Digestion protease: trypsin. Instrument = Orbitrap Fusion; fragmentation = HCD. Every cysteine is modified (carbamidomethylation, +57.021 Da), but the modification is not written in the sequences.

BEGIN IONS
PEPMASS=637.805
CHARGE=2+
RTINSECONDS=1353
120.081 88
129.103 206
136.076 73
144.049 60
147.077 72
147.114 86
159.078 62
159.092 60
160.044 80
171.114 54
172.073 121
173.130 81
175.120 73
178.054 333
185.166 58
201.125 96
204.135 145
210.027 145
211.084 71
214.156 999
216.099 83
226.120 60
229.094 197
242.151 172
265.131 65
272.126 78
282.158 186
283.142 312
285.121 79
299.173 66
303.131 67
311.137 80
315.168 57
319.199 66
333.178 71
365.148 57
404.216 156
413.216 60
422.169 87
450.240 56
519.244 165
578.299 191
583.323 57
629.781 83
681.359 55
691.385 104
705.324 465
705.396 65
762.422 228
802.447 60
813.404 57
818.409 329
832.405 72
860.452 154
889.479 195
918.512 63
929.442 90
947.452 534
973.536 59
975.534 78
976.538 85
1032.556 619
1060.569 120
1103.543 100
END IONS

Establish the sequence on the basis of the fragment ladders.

For precursor m/z 637.805 and charge 2+: neutral mass 1273.595 Da.

y ladder, starting at 19.018 for water plus a proton, read from the C-terminus:
y1 147.114: +128.096 = K
y2 204.135: +57.021 = G
y3 333.178: +129.043 = E
y4 404.216: +71.038 = A
y5 519.244: +115.028 = D
y6 705.324: +186.080 = W
y7 818.409: +113.085 = L/I
y8 947.452: +129.043 = E
y? 1103.543: +156.091 = a gap (could be R, or G + V, in either order)
Mass difference, last y ion to MH+: 171.06 = a gap (could be G + N, in either order)

b series | from N-terminus | start H+ (1.007):
b2 172.073: +171.066 = a gap (could be G + N, in either order)
b3 229.094: +57.021 = G

The complement of y 947.452 lies 99.06 from b 229.094: V

These singly charged ions give only part of the sequence: <171.066>GVELWDAEGK. Mass does not tell L from I, so L stands for either.

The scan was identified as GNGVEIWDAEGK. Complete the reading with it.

Gap 171.066 -> GN (171.064)
Whole peptide: calculated 1273.594 Da, measured 1273.595.

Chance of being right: 0.99
Fragment ions:
- 129.103: y1-H2O+
- 147.114: y1+
- 159.092: immonium W
- 172.073: b2+
- 204.135: y2+
- 211.084: b3-H2O+
- 229.094: b3+
- 311.137: b4-NH3+
- 315.168: y3-H2O+
- 333.178: y3+
- 404.216: y4+
- 519.244: y5+
- 705.324: y6+
- 818.409: y7+
- 929.442: y8-H2O+
- 947.452: y8+
- 1103.543: y10+
Further peaks fit a co-eluting peptide: NTSIEELTAAAR/2 at m/z 638.33, with y1+ 175.120, b2+ 216.099, b3+ 303.131, y8+ 860.452, y9+ 973.536, y10+ 1060.569